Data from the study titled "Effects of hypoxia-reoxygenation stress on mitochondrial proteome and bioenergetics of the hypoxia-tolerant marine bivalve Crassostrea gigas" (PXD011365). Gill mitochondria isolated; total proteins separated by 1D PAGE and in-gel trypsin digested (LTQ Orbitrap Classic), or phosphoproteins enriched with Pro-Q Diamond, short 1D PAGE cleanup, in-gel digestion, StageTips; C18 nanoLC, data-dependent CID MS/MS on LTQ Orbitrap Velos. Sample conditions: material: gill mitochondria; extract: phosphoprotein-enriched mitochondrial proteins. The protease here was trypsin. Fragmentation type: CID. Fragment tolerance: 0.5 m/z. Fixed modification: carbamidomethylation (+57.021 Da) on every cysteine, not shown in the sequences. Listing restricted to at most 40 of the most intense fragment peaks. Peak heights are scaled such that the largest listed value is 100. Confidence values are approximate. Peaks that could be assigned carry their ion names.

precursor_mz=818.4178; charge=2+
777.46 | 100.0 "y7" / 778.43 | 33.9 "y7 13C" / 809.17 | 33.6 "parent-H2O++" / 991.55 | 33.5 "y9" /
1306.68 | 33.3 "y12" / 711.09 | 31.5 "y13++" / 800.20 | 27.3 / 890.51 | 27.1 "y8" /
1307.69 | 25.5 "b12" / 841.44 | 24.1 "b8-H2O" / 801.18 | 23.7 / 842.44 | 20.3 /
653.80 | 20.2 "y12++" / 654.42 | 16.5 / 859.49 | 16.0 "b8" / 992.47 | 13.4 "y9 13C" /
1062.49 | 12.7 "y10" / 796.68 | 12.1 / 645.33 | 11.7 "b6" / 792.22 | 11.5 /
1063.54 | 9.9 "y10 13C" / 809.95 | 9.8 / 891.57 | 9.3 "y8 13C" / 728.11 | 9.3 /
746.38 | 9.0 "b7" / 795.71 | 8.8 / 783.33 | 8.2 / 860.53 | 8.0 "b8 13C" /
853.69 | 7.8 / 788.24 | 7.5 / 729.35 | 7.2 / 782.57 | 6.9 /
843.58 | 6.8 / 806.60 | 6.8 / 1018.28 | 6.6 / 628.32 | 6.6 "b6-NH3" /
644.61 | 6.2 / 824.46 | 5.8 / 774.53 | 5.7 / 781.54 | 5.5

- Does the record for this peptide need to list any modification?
  Nope.

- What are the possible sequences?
  * NTNPFATLPFGFGPR (secure)

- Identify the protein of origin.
  Mutator-like transposase domain-containing protein (A0A8W8JFU9), residues 449 to 463; it is shared, with other genes numbering 1.